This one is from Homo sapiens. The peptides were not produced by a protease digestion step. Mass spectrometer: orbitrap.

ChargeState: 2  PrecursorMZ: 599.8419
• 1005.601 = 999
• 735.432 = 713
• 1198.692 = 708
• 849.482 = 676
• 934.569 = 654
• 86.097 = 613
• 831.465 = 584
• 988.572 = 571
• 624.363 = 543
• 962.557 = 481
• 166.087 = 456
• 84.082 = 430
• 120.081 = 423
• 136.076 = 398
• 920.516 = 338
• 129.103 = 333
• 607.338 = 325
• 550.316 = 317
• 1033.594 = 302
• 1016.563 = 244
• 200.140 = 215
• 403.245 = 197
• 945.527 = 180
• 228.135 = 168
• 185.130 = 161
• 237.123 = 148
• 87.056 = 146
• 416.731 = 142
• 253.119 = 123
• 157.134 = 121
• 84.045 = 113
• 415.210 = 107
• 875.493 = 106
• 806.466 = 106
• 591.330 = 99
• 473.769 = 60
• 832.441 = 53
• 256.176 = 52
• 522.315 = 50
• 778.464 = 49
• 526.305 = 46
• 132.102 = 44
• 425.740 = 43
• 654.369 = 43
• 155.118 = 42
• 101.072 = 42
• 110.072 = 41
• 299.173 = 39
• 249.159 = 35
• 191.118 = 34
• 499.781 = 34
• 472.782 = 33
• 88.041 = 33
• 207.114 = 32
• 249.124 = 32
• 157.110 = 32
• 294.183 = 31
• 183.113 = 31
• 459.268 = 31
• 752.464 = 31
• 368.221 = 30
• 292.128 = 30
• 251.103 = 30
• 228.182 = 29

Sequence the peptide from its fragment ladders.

With m/z 599.8419 and charge 2+, the precursor has a neutral mass of 1197.669 Da.

b fragments, read from the N-terminus, starting with one proton (1.007):
b2 256.176: +255.169 = a gap that fits R + V (order open)
b3 403.245: +147.069 = F
b4 550.316: +147.071 = F
b5 607.338: +57.022 = G
b6 735.432: +128.094 = K
b7 849.482: +114.050 = N
b8 962.557: +113.075 = L/I
b9 1033.594: +71.037 = A
Delta (MH+ - H2O - last b): 147.07 = F

Result: <255.169>FFGKNLAF, incomplete where a mass is shown. L is written for L/I.

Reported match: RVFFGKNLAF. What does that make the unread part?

255.169 Da is RV, whose residues add up to 255.170.
Calculated mass 1197.666 Da; observed 1197.669 Da.

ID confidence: firm
Labelled peaks:
166.09  y1
237.12  y2
256.18  b2
403.25  b3
550.32  b4
607.34  b5
735.43  b6
368.22  b6++
849.48  b7
962.56  b8
1033.59  b9
831.47  b7-H2O
832.44  b7-NH3
416.73  b7-NH3++
945.53  b8-NH3
472.78  b8-H2O++
1016.56  b9-NH3
228.18  a2
934.57  a8
1005.60  a9
591.33  p-NH3++
157.13  internal LA-CO
185.13  internal LA
200.14  internal NL-CO
228.14  internal NL
299.17  internal NLA
84.08  immonium K-NH3
86.10  immonium L/I
87.06  immonium N
120.08  immonium F